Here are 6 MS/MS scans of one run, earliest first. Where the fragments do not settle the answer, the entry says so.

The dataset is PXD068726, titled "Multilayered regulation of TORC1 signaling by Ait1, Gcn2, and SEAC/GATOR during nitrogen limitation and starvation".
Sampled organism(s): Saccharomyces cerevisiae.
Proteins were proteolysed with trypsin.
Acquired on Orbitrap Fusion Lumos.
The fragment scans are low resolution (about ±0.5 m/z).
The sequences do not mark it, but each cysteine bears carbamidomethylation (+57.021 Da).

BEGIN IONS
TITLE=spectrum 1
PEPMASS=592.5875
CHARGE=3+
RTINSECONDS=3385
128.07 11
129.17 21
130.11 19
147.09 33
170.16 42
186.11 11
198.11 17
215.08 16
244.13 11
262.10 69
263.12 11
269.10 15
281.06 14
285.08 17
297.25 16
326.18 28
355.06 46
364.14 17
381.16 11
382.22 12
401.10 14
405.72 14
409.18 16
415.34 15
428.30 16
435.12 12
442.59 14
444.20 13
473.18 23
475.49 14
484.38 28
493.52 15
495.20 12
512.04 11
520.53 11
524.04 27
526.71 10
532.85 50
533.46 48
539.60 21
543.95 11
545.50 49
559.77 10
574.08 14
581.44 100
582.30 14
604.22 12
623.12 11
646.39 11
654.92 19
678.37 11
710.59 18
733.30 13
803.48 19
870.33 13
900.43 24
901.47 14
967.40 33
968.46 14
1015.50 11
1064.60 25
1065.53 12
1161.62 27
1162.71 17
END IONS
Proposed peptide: TS(+79.97)AQM(+15.99)PPPHENIDDK (0.75) / T(+79.97)SAQM(+15.99)PPPHENIDDK (0.20)
Same sequence; the site is what is uncertain.
Taxon: Saccharomyces cerevisiae
Peaks accounted for for the leading candidate: 147.09 y1, 244.13 y2-H2O, 262.10 y2, 269.10 b2, 473.18 y4-NH3 or b9-H3PO4^2, 484.38 y8^2, 532.85 y9^2, 581.44 y10^2, 604.22 y5, 654.92 y11^2, 733.30 y6, 870.33 y7, 967.40 y8, 968.46 y8+i, 1064.60 y9, 1065.53 y9+i, 1161.62 y10, 1162.71 y10+i

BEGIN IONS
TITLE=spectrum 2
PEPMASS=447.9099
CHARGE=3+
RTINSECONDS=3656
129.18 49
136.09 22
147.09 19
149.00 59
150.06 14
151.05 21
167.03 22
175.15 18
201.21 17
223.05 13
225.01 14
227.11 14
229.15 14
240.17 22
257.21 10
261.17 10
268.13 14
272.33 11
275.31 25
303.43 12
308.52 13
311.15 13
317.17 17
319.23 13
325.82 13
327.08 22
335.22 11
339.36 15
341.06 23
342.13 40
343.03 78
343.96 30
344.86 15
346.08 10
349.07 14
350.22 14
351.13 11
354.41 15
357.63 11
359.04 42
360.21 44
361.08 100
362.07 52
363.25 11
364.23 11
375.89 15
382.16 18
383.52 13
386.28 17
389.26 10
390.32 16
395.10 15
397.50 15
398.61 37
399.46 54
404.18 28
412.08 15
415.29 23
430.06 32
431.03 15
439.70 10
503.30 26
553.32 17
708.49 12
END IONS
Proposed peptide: KSSLET(+79.97)IVEKK (0.45) / KSS(+79.97)LETIVEKK (0.30) / KS(+79.97)SLETIVEKK (0.20)
Same sequence; the site is what is uncertain.
Taxon: Saccharomyces cerevisiae
Peaks accounted for for the leading candidate: 147.09 y1, 257.21 y2-H2O, 275.31 y2, 399.46 y6^2 or b10^3, 404.18 y3, 503.30 y4

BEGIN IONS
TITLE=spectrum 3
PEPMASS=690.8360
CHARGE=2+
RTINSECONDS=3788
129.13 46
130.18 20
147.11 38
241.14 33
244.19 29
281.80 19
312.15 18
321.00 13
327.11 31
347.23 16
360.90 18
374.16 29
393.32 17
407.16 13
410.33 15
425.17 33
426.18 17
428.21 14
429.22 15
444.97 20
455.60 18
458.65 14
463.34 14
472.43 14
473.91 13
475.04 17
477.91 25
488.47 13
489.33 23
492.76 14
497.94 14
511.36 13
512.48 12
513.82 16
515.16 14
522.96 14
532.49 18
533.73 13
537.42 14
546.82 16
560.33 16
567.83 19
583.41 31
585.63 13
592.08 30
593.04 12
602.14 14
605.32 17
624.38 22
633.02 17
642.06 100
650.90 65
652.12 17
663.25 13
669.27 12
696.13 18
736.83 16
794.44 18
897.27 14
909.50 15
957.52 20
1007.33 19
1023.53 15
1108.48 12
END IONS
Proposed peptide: T(+79.97)RSPELQDNLK (0.85) / TRS(+79.97)PELQDNLK (0.15)
Same sequence; the site is what is uncertain.
Formula: C54H94N17O23P
Precursor error: +9.3 ppm
Bond coverage: 4 of 10
Taxon: Saccharomyces cerevisiae
Peaks accounted for for the leading candidate: 129.13 y1-H2O, 147.11 y1, 321.00 b2-NH3, 327.11 b3-H3PO4, 374.16 y3, 407.16 b3-H2O, 425.17 b3, 489.33 y4, 642.06 precursor-H3PO4^2, 794.44 b7-H3PO4, 909.50 b8-H3PO4, 1007.33 b8, 1023.53 b9-H3PO4

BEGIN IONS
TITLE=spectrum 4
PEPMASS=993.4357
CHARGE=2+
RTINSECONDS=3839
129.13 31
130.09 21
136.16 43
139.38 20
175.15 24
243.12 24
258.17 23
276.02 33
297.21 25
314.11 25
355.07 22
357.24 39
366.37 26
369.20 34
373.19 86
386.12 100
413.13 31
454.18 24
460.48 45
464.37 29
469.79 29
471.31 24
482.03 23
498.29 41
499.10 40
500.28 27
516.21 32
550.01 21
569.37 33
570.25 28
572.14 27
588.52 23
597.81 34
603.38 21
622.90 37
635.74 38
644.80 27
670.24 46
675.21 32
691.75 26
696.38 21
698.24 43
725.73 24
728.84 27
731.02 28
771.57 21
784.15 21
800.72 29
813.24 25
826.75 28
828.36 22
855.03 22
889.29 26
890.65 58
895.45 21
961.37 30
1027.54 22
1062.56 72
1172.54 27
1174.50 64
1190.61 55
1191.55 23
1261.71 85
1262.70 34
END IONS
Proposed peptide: S(+79.97)NSDLQAQTASQSQSPEK (0.80) / SNS(+79.97)DLQAQTASQSQSPEK (0.15)
Same sequence; the site is what is uncertain.
Taxon: Saccharomyces cerevisiae
Peaks accounted for for the leading candidate: 129.13 y1-H2O, 258.17 y2-H2O, 276.02 y2, 369.20 b3, 373.19 y3, 386.12 b4-H3PO4, 460.48 y4, 588.52 y5, 675.21 y6, 698.24 b7-H3PO4, 890.65 y8, 961.37 y9, 1062.56 y10, 1172.54 y11-H2O, 1190.61 y11, 1191.55 y11+i, 1261.71 y12, 1262.70 y12+i

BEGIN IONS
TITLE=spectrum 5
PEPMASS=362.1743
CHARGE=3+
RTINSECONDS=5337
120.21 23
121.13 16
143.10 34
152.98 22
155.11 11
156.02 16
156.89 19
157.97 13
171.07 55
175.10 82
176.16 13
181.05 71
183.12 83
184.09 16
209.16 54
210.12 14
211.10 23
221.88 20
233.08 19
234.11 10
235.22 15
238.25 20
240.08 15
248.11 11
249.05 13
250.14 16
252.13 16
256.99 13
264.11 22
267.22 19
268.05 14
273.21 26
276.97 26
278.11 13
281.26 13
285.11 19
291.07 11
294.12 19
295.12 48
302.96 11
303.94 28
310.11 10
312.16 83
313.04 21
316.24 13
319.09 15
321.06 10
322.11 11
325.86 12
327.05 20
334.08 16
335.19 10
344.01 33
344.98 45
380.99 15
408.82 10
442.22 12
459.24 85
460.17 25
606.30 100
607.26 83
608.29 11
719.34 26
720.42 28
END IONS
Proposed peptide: ST(+79.97)PIFFHR (0.80) / S(+79.97)TPIFFHR (0.20)
Same sequence; the site is what is uncertain.
Taxon: Saccharomyces cerevisiae
Peaks accounted for for the leading candidate: 120.21 immonium F, 171.07 b2-H3PO4, 175.10 y1, 240.08 b4^2, 294.12 y2-H2O, 303.94 y4^2, 312.16 y2, 408.82 y6^2, 442.22 y3-NH3, 459.24 y3, 460.17 y3+i, 606.30 y4, 719.34 y5

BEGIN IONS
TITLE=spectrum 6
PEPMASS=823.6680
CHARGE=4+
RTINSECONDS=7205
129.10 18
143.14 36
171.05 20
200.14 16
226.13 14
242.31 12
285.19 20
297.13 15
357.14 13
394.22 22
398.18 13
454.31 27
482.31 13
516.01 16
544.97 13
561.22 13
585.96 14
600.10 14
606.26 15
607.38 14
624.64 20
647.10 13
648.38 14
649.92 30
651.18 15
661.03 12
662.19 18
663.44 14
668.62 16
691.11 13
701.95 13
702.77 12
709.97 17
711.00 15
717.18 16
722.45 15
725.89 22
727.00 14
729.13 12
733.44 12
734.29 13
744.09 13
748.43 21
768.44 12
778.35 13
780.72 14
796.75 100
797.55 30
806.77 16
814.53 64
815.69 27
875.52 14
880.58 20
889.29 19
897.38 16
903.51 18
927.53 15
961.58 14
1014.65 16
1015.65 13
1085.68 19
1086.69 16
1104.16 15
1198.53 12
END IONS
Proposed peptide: AVNLTIAHSTS(+79.97)PFS(+79.97)NPPAQIASLPQSNLKK (0.25) / AVNLTIAHS(+79.97)TS(+79.97)PFSNPPAQIASLPQSNLKK (0.25) / AVNLTIAHST(+79.97)S(+79.97)PFSNPPAQIASLPQSNLKK (0.20) / AVNLT(+79.97)IAHSTS(+79.97)PFSNPPAQIASLPQSNLKK (0.10)
Same sequence; the site is what is uncertain.
Peaks accounted for for the leading candidate: 129.10 y1-H2O, 143.14 a2, 171.05 b2, 285.19 b3, 398.18 b4, 454.31 b9^2, 482.31 b5-NH3, 796.75 y15^2, 814.53 y7, 815.69 y7+i, 927.53 y8, 961.58 y18-H3PO4^2, 1014.65 y9, 1015.65 y9+i, 1085.68 y10, 1086.69 y10+i, 1104.16 b20^2